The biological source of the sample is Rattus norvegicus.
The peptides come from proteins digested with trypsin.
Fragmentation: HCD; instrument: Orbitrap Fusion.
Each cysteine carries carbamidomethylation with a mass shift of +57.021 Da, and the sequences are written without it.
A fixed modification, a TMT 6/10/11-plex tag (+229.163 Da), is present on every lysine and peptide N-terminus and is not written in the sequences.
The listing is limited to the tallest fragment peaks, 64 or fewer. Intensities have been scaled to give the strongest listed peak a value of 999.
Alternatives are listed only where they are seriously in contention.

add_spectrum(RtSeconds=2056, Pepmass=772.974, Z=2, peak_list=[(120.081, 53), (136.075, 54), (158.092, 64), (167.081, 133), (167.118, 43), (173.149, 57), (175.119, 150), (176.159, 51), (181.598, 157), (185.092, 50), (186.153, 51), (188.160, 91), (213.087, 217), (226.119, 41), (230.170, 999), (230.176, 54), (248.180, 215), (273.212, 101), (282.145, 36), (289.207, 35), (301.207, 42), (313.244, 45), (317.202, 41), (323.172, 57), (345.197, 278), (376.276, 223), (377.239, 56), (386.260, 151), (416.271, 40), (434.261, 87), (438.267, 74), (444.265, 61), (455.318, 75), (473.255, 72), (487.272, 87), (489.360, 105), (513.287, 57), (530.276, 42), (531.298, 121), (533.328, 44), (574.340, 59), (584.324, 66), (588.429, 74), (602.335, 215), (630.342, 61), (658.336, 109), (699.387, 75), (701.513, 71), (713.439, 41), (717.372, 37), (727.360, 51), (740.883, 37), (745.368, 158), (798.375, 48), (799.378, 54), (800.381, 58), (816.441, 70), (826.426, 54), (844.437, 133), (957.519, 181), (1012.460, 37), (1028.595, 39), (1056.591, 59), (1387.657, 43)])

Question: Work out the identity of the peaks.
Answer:
| m/z | ion |
|---|---|
| 376.276 | y1 +K |
| 489.360 | y2 +L |
| 588.429 | y3 +V |
| 701.513 | y4 +L |
| 345.197 | b1 +D |
| 473.255 | b2 +Q |
| 530.276 | b3 +G |
| 658.336 | b4 +Q |
| 745.368 | b5 +S |
| 844.437 | b6 +V |
| 957.519 | b7 +L |
| 1056.591 | b8 +V |
| 727.360 | b5-H2O |
| 826.426 | b6-H2O |
| 317.202 | a1 |
| 630.342 | a4 |
| 717.372 | a5 |
| 816.441 | a6 |
| 1028.595 | a8 |
| 230.170 | intact tag |

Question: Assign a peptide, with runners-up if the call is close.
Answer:
* DQGQSVLVLK | 99%

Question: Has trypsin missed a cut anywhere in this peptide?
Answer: None were missed.

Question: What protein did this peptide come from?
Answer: Rap guanine nucleotide exchange factor 5 (Rapgef5, A0A8I6A853), residues 340 to 349.